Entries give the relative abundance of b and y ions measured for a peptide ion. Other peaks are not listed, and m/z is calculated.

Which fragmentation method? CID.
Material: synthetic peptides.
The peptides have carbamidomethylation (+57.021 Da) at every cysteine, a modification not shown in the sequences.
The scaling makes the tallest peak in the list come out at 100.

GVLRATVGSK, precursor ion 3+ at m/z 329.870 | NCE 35
157.097	8	b2
291.166	5	y3
299.687	4	b6(2+)
349.221	3	b7(2+)
359.714	3	y7(2+)
390.235	3	y4
416.256	100	y8(2+)

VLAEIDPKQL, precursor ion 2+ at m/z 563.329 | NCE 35
213.160	33	b2
260.160	8	y2
284.197	15	b3
388.255	6	y3
413.239	31	b4
433.753	2	b8(2+)
457.253	13	y8(2+)
485.308	100	y4
497.782	15	b9(2+)
513.795	10	y9(2+)
526.324	38	b5
600.335	54	y5
641.350	61	b6
713.419	46	y6
738.403	3	b7
842.462	25	y7
866.498	41	b8
913.499	86	y8
994.557	24	b9
1026.583	2	y9

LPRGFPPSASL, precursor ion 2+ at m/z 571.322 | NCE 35
219.134	10	y2
290.171	2	y3
334.698	2	b6(2+)
367.245	2	b3
383.224	3	b7(2+)
424.267	3	b4
426.740	3	b8(2+)
462.259	39	b9(2+)
474.256	15	y5
505.775	100	b10(2+)
514.780	16	y10(2+)
668.388	9	b6
765.441	2	b7
852.473	8	b8
923.510	27	b9
931.500	1	y9
1010.542	4	b10

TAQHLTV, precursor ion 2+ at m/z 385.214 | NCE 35
118.086	20	y1
173.092	33	b2
219.134	20	y2
219.608	3	b4(2+)
326.674	64	b6(2+)
332.218	2	y3
334.690	3	y6(2+)
438.210	6	b4
469.277	5	y4
551.294	24	b5
597.336	60	y5
652.341	100	b6
668.373	5	y6

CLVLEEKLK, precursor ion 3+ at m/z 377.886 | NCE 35
130.602	6	y2(2+)
147.113	7	y1
194.650	1	y3(2+)
259.171	32	y4(2+)
260.197	7	y2
274.122	16	b2
323.692	4	y5(2+)
373.190	18	b3
388.292	6	y3
429.768	100	y7(2+)
436.731	3	b7(2+)
486.274	37	b4
493.273	7	b8(2+)
517.334	21	y4
615.317	12	b5
646.377	19	y5
759.461	4	y6

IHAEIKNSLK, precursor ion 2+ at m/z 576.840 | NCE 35
251.150	39	b2
260.197	1	y2
322.187	11	b3
347.229	2	y3
403.730	1	b7(2+)
447.246	2	b8(2+)
451.230	9	b4
451.769	5	y8(2+)
461.272	8	y4
503.788	4	b9(2+)
520.298	64	y9(2+)
564.314	10	b5
589.367	7	y5
692.409	4	b6
702.451	11	y6
831.493	21	y7
893.484	3	b8
902.531	100	y8
1006.568	11	b9
1039.589	1	y9

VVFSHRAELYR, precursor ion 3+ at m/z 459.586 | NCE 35
199.144	5	b2
404.227	1	y6(2+)
451.266	1	y3
472.757	2	y7(2+)
516.273	7	y8(2+)
589.807	100	y9(2+)
639.341	8	y10(2+)

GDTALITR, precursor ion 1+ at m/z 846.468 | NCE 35
458.225	4	b5
571.309	2	b6
573.372	1	y5
674.420	100	y6

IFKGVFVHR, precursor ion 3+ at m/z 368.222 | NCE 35
156.593	6	y2(2+)
175.119	9	y1
206.127	7	y3(2+)
261.160	13	b2
279.661	17	y4(2+)
312.178	36	y2
329.195	1	y5(2+)
346.710	5	b6(2+)
357.706	20	y6(2+)
396.244	2	b7(2+)
411.246	26	y3
421.753	92	y7(2+)
464.774	4	b8(2+)
495.288	100	y8(2+)
545.345	6	b5
558.315	11	y4
657.383	2	y5
692.413	9	b6
714.405	14	y6
791.481	1	b7